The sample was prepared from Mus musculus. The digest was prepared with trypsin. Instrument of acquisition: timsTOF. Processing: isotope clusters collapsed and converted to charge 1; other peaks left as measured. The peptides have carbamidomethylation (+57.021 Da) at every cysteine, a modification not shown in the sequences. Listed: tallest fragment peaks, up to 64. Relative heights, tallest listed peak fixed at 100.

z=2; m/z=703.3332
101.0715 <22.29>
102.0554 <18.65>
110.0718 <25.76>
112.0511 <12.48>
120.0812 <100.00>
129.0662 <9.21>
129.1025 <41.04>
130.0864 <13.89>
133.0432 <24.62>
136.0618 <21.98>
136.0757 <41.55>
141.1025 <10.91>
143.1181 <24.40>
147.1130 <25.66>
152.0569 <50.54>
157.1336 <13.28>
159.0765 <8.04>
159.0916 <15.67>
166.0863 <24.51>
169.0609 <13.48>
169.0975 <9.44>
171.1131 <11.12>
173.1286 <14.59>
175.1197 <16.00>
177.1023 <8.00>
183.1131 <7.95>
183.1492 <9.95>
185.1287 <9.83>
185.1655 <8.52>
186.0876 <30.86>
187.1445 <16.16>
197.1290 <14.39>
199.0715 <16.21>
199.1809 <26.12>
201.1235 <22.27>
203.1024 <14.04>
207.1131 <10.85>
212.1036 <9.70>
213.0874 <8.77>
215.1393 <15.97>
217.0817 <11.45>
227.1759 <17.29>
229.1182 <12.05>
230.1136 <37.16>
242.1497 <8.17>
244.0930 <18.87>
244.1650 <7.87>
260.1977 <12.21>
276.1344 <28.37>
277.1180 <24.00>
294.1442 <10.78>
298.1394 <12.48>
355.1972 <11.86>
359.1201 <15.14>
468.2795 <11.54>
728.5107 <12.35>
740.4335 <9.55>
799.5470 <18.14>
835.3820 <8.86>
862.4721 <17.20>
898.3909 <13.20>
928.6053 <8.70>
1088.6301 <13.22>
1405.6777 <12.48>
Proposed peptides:
#1 GQNEDPGSLLTQF 85%
PTMs: none; Elemental formula: C60H92N16O23; Calculated monoisotopic mass: 1404.6521 Da; Matched intensity: 30%; Protein: Amino acid transporter heavy chain SLC3A2 (Slc3a2, P10852); Species: Mus musculus; Observed mass: 1404.652 Da
What each peak is: Q immonium 101.07, E immonium 102.06, F immonium 120.08, y1 166.09, b2-NH3 169.06, b2 186.09, y2-H2O 276.13, y2-NH3 277.12, y2 294.14, internal PGSL 355.20, internal NED 359.12, internal PGSLL 468.28, y8 862.47, b9 898.39